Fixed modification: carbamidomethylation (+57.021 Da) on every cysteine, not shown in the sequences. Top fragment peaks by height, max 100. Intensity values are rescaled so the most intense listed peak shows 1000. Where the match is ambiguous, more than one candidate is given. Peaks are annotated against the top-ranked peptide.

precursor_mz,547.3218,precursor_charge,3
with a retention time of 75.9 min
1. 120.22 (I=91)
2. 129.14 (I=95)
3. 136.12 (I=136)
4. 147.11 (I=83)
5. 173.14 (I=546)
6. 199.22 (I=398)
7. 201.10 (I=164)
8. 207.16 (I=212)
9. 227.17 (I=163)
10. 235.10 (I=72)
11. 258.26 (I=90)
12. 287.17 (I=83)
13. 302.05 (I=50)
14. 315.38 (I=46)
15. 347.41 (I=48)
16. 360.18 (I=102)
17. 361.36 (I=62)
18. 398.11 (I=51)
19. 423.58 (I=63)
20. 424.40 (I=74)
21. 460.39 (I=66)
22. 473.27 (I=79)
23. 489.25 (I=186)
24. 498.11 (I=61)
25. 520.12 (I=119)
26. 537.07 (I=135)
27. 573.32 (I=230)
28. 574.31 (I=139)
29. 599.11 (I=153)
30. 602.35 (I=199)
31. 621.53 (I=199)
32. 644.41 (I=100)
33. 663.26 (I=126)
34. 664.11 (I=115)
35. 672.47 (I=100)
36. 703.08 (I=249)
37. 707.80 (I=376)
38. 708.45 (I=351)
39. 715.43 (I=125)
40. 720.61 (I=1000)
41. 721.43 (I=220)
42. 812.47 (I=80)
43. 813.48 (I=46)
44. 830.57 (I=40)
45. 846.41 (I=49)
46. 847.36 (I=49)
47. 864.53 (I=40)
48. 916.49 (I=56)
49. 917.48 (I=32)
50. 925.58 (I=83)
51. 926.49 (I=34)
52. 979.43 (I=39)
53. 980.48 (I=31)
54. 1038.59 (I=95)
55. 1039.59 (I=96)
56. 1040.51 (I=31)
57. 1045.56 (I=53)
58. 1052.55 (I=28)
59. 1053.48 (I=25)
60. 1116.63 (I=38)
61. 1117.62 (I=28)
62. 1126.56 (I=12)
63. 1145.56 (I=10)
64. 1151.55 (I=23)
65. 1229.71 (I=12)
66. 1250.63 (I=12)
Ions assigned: [(720.61, "y12(2+)"), (173.14, "a2"), (602.35, "y5"), (489.25, "y4"), (201.10, "b2"), (599.11, "y10(2+)"), (663.26, "y11(2+)"), (715.43, "y6"), (520.12, "b9(2+)"), (360.18, "y3"), (1038.59, "b9"), (287.17, "a3"), (925.58, "b8"), (812.47, "b7"), (813.48, "b7 iso1"), (926.49, "b8 iso1")]
Putative IDs: {"SLNELRVLLLEANR": "near certain"}
Calculated mass: 1638.9417 Da
Error: +1.1 ppm
Intensity explained: 39%
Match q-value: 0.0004
Order taken from the database: S1-L2, L5-V7, A12-R14

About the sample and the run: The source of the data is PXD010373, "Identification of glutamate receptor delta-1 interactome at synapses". Organism: Mus musculus. Experimental condition: strain: Swiss; material: brain synaptic membrane fraction; time: postnatal day 15; extract: immunoprecipitation, on-bead tryptic digest. Proteins were cut into peptides with trypsin. The instrument in this experiment was Orbitrap Fusion Lumos; ions were fragmented by HCD. Fragment tolerance: 0.5 m/z.